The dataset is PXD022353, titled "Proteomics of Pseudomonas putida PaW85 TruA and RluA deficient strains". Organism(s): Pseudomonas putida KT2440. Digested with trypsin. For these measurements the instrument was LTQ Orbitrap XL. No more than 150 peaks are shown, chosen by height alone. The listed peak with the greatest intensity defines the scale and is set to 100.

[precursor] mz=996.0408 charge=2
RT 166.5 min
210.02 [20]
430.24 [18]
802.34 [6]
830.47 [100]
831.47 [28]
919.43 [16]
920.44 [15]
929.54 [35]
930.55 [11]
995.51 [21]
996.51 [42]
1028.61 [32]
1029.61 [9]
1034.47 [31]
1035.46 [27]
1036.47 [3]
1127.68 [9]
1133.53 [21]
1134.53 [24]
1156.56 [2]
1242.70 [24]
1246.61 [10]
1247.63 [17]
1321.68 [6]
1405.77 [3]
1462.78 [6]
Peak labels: 830.47: y8 | 929.54: y9 +V | 1028.61: y10 +V | 1127.68: y11 +V | 1242.70: y12 +D | 1405.77: y13 +Y | 1462.78: y14 +G | 831.47: y8 isotope | 930.55: y9 isotope | 1029.61: y10 isotope
Candidate sequences:
* LLTGGSGYDVVVPSSTVLAR [probable]
PTMs: none; Chemical formula: C88H147N23O29; Error: -3.2 ppm; Matched intensity: 48%; Bond coverage: 7 of 19; Residues whose order the peaks leave open: L1-S6, P13-R20